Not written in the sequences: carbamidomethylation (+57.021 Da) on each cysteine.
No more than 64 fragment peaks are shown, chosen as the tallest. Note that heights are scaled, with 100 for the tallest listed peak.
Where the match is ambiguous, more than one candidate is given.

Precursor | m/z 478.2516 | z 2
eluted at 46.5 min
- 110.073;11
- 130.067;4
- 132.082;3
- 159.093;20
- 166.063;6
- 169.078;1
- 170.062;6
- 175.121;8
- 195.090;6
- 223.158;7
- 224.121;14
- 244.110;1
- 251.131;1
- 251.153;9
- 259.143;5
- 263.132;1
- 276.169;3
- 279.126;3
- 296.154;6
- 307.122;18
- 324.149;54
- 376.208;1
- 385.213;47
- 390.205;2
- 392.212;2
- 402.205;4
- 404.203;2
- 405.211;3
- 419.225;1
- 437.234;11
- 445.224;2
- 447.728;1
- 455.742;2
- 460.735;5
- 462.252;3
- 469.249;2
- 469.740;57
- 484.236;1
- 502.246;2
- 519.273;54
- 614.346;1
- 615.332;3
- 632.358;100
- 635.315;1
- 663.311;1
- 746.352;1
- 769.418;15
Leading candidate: WHLGWTR
ID confidence: 0.99
Mass error: +6.5 ppm; Explained intensity: 82%; Protein: Interferon-induced helicase C domain-containing protein 1 (IFIH1, Q9BYX4); Protein positions: 71-77; Observed mass: 954.489 Da; Stretches of unproven order: none
Fragment matches:
ion	m/z
y5	632.358
precursor-NH3^2	469.740
b2	324.149
y4	519.273
y6^2	385.213
immonium W	159.093
y6	769.418
b3	437.234
immonium H	110.073
int HL	251.153
y1	175.121
int HL-CO	223.158
a2	296.154
y2-NH3	259.143
y5-NH3	615.332
y3	462.252
y2	276.169
precursor-H2O^2	469.249
y4-NH3	502.246
y3-NH3	445.224
y6-H2O^2	376.208
b3-H2O	419.225
int GW	244.110
y5-H2O	614.346

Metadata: The biological source of the sample is Homo sapiens. Peptides were fragmented with HCD.